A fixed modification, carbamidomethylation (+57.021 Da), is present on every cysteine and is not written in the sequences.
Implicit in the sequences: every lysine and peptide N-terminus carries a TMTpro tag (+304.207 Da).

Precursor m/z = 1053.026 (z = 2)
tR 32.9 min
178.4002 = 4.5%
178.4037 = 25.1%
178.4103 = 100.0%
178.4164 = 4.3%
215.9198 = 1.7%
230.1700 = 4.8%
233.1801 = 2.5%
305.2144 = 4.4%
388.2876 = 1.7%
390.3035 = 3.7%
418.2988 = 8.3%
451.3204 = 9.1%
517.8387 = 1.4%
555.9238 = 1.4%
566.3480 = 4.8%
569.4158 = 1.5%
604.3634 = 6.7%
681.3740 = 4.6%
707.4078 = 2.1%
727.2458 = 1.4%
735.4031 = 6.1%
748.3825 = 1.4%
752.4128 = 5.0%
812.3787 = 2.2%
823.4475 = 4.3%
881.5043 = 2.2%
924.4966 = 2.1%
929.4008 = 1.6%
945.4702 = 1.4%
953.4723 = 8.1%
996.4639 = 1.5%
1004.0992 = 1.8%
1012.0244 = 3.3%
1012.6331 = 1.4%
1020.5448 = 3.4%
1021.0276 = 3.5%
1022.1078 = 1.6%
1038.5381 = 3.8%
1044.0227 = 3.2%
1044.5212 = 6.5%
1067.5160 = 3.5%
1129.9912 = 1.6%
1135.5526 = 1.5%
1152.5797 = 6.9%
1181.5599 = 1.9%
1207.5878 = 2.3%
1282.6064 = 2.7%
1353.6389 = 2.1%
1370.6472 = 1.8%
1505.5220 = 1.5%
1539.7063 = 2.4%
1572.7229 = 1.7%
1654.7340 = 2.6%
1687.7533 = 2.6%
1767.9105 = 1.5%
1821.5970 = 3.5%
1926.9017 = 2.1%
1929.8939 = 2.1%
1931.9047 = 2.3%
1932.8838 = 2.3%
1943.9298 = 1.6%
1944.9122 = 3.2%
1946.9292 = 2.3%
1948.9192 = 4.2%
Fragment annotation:
m/z 305.2144: intact tag
m/z 390.3035: a1+
m/z 418.2988: b1+
m/z 451.3204: y1+
m/z 566.3480: y2+
m/z 604.3634: b3+
m/z 681.3740: y3+
m/z 707.4078: a4+
m/z 735.4031: b4+
m/z 752.4128: y4+
m/z 823.4475: y5+
m/z 924.4966: y6+
m/z 953.4723: b5+
m/z 1038.5381: y7+
m/z 1044.0227: prec-H2O++
m/z 1044.5212: prec-NH3++
m/z 1067.5160: b6+
m/z 1135.5526: y8-NH3+
m/z 1152.5797: y8+
m/z 1181.5599: b7+
m/z 1282.6064: b8+
m/z 1353.6389: b9+
m/z 1370.6472: y9+
m/z 1539.7063: b11+
m/z 1654.7340: b12+
m/z 1687.7533: y12+
Best match: LGEMW[+31.9898]NNTAADDK, high, 90%
Molecular formula: C77[13C]14H143N19[15N]4O31S
Explained intensity: 35%
Stretches of unproven order: G2-E3

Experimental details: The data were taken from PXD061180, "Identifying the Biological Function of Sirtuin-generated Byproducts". Sample organism: Homo sapiens. Recorded for this sample: strain: HCT116; material: cell lysate; extract: soluble fraction after 48-58 °C heat gradient; multiplexed treatments: water control, O-acetyl-ADP-ribose, ADP-ribose, nicotinamide, NAD, AMP (1 mM each). Proteins were proteolysed with trypsin. Mass spectrometer Orbitrap Fusion Lumos, fragmentation HCD.